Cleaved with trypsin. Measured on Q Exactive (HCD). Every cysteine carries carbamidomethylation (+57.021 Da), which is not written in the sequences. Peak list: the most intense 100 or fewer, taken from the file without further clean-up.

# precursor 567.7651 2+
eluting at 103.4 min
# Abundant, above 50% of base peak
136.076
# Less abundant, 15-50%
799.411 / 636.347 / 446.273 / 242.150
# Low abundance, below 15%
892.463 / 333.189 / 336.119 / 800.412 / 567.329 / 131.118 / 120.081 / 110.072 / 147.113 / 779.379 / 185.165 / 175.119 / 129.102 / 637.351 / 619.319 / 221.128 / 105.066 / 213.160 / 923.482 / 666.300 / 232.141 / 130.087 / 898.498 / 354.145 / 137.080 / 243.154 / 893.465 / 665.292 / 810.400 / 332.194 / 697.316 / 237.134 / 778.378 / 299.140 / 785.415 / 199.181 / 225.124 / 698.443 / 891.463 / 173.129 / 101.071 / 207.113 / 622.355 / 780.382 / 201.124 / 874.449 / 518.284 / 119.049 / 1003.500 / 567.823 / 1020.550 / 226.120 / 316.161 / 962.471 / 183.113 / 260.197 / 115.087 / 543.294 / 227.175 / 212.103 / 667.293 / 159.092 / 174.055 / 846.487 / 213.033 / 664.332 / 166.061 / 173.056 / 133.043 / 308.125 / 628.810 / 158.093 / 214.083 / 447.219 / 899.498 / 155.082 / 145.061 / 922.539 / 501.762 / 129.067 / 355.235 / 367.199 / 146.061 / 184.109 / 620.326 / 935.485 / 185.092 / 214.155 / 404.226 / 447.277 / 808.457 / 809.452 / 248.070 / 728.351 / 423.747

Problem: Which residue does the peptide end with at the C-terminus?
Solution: That is arginine (R).

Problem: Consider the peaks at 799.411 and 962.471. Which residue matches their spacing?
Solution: A difference of 163.060 is observed; it matches tyrosine (Y), residue mass 163.063.

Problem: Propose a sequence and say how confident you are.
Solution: DGYYW(+3.99)ITGR (prob. 0.90)

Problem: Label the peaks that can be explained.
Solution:
136.08	immonium Y
137.08	immonium Y M+1
145.06	a2
158.09	y1-NH3
159.09	immonium W
173.06	b2
175.12	y1
232.14	y2
308.13	a3
316.16	y3-NH3
333.19	y3
336.12	b3
354.15	YW(+3.99) internal
446.27	y4
447.28	y4 M+1
619.32	y5-NH3
620.33	y5-NH3 M+1
636.35	y5
637.35	y5 M+1
799.41	y6
800.41	y6 M+1
962.47	y7

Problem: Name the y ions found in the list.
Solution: y1, y2, y3, y4, y5, y6 and y7.